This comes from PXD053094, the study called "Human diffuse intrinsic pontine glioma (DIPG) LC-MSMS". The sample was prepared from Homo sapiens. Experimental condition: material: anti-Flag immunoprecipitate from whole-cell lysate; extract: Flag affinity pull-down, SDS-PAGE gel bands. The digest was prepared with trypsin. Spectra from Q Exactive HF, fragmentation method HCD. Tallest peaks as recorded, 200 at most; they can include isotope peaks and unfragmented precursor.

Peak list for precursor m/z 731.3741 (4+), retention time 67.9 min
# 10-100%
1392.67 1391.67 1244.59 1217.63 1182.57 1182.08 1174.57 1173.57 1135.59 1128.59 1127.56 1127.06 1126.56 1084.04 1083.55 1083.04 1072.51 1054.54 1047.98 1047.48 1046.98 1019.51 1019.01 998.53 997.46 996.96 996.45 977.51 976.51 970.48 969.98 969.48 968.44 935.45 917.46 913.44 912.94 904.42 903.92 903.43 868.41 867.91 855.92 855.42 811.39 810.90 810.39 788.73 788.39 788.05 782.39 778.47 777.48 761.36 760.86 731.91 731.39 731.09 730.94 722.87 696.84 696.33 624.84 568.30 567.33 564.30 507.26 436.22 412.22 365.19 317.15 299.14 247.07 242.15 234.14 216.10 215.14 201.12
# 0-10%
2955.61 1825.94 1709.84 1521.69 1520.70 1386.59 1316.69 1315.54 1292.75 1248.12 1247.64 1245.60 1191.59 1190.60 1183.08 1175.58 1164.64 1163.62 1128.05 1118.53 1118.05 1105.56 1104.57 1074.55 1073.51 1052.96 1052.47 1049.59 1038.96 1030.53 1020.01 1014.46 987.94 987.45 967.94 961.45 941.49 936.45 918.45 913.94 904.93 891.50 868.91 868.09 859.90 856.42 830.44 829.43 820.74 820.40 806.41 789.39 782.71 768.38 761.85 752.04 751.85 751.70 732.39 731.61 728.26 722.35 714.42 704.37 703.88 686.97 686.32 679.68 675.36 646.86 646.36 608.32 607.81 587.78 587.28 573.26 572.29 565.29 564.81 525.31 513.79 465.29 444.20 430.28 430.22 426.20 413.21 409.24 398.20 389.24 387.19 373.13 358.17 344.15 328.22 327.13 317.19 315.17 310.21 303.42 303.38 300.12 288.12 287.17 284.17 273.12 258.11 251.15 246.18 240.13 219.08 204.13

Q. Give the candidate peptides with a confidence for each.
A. SQTIIQSGAVIDC(pam)EDKNGNTPLHIAAR [secure, 99%]

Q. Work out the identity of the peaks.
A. 317.19 -> y3, 430.28 -> y4, 567.33 -> y5, 284.17 -> y5^2, 777.48 -> y7, 389.24 -> y7^2, 1049.59 -> y10, 525.31 -> y10^2, 1163.62 -> y11, 646.36 -> y12^2, 703.88 -> y13^2, 1709.84 -> y15, 855.42 -> y15^2, 912.94 -> y16^2, 969.48 -> y17^2, 1019.01 -> y18^2, 679.68 -> y18^3, 1054.54 -> y19^2, 1083.04 -> y20^2, 722.35 -> y20^3, 1126.56 -> y21^2, 1190.60 -> y22^2, 216.10 -> b2, 317.15 -> b3, 430.22 -> b4, 903.92 -> y16-18^2, 1074.55 -> y20-17^2, 1118.05 -> y21-17^2, 1182.08 -> y22-17^2, 299.14 -> b3-18, 300.12 -> b3-17, 412.22 -> b4-18, 413.21 -> b4-17, 1014.46 -> b19-17^2, 273.12 -> internal QSG, 310.21 -> internal TII-18, 315.17 -> internal SGAV, 328.22 -> internal TII, 358.17 -> internal DKN, 646.86 -> y12^2 13C, 855.92 -> y15^2 13C, 856.42 -> y15^2 13C2, 904.42 -> y16-18^2 13C, 904.93 -> y16-18^2 13C2, 913.44 -> y16^2 13C, 913.94 -> y16^2 13C2, 969.98 -> y17^2 13C, 970.48 -> y17^2 13C2, 1019.51 -> y18^2 13C, 1020.01 -> y18^2 13C2, 1083.55 -> y20^2 13C, 1084.04 -> y20^2 13C2, 1127.06 -> y21^2 13C, 1127.56 -> y21^2 13C2

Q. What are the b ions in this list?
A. b2, b3 and b4.

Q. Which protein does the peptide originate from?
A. Serine/threonine-protein phosphatase 6 regulatory ankyrin repeat subunit A (ANKRD28, O15084), residues 322 to 348.

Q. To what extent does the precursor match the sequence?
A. The expected m/z is 731.3739, making the error +0.3 ppm.